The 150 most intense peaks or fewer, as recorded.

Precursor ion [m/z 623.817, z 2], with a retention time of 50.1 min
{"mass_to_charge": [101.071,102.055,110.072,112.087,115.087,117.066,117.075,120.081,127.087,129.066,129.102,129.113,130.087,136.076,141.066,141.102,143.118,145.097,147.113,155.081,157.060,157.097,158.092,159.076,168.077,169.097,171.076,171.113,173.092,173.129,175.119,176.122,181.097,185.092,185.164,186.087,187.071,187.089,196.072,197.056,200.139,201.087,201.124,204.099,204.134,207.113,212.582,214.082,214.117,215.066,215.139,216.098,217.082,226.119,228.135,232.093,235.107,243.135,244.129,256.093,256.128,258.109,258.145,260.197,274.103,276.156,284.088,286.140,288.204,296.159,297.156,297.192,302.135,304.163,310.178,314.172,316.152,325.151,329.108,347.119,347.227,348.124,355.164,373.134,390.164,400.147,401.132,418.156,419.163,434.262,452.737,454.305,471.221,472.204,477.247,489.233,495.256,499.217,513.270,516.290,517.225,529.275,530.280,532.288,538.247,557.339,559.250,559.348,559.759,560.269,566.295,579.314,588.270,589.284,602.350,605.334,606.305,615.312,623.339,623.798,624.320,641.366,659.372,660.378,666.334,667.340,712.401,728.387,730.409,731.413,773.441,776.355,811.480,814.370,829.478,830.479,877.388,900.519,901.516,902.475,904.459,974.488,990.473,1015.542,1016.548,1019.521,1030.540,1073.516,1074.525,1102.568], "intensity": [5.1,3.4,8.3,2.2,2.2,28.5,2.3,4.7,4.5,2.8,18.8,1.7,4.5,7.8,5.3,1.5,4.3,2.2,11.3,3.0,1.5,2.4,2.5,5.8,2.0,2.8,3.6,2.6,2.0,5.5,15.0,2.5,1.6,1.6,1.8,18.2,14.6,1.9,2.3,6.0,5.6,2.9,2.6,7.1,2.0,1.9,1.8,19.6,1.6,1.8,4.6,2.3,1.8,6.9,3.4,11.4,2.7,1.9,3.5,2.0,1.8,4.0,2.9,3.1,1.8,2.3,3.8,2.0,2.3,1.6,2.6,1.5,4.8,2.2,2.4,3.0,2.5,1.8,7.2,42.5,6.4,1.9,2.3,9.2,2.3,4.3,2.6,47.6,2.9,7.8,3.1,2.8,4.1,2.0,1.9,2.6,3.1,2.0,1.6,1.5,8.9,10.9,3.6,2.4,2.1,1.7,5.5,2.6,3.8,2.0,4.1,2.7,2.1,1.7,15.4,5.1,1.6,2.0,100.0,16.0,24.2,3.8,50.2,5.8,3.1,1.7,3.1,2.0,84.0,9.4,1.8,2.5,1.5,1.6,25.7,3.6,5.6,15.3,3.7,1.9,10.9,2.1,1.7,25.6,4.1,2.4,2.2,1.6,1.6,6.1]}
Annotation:
  147.113 y1
  260.197 y2
  347.227 y3
  434.262 y4
  602.350 y6
  659.372 y7
  730.409 y8
  829.478 y9
  900.519 y10
  1015.542 y11
  1102.568 y12
  232.093 b2
  347.119 b3
  418.156 b4
  517.225 b5
  129.102 y1-H2O
  130.087 y1-NH3
  641.366 y7-H2O
  712.401 y8-H2O
  214.082 b2-H2O
  329.108 b3-H2O
  400.147 b4-H2O
  499.217 b5-H2O
  117.066 a1
  204.099 a2
  390.164 a4
  489.233 a5
  101.071 internal AG-CO
  127.087 internal GP-CO
  129.066 internal AG
  141.066 internal AS-H2O
  141.102 internal PA-CO
  143.118 internal AV-CO
  155.081 internal GP
  159.076 internal AS
  169.097 internal PA
  171.113 internal AV
  173.129 internal SL-CO
  187.071 internal DA
  201.124 internal SL
  226.119 internal AGP
  228.135 internal VAG
  256.093 internal SDA-H2O
  256.128 internal PAS
  274.103 internal SDA
  286.140 internal DAV
  297.156 internal AGPA
  348.124 b3 M+1
  419.163 b4 M+1
  660.378 y7 M+1
  731.413 y8 M+1
  830.479 y9 M+1
  901.516 y10 M+1
  1016.548 y11 M+1
Possible sequences:
1. (+57.02)-SSDAVAGPASSLK, more likely than not

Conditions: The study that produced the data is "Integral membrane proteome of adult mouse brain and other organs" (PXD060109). The sample analysed here came from Mus musculus. Experimental condition: genotype: wild type; material: bladder; extract: integral membrane fraction (carbonate-extracted); time: adult. Proteins were proteolysed with trypsin.